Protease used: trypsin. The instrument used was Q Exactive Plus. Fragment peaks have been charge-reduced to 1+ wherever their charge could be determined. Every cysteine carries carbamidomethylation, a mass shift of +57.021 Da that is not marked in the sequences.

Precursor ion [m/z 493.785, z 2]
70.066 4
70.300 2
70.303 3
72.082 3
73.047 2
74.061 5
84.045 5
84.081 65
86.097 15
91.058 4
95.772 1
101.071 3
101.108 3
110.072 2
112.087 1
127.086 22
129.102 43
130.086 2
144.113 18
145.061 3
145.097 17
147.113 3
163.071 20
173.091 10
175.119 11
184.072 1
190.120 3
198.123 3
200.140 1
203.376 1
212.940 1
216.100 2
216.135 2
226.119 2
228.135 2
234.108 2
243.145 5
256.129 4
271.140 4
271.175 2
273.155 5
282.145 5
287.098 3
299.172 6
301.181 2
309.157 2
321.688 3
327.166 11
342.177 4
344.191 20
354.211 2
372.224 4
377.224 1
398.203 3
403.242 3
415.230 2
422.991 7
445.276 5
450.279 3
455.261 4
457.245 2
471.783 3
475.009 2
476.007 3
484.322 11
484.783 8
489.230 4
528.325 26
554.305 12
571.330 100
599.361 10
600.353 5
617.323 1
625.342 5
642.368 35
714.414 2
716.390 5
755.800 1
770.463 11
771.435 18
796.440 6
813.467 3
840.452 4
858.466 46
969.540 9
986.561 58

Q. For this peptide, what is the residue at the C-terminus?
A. That is arginine (R).

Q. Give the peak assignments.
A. 70.066 = immonium P; 72.082 = immonium V; 74.061 = immonium T; 84.045 = immonium E-18; 84.081 = immonium K-17; 86.097 = immonium L/I; 101.108 = a1; 112.087 = immonium R-17; 175.119 = y1; 198.123 = b2-18; 216.135 = b2; 256.129 = b3-17; 273.155 = b3; 484.322 = y4; 484.783 = precursor-18^2; 714.414 = y6; 771.435 = y7; 840.452 = y8-18; 858.466 = y8; 986.561 = precursor

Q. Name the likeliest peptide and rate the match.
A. KSGTEPLVR 98%

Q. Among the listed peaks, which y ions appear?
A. y1, y4, y6, y7 and y8.

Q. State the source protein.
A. Phosphoglucosamine mutase (glmM, Q9HV50), residues 410 to 418.

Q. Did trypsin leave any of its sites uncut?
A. 1, located after K1.

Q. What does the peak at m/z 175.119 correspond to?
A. m/z: 175.119 | Ion: y1 | Description: the last residue (R), charge 1+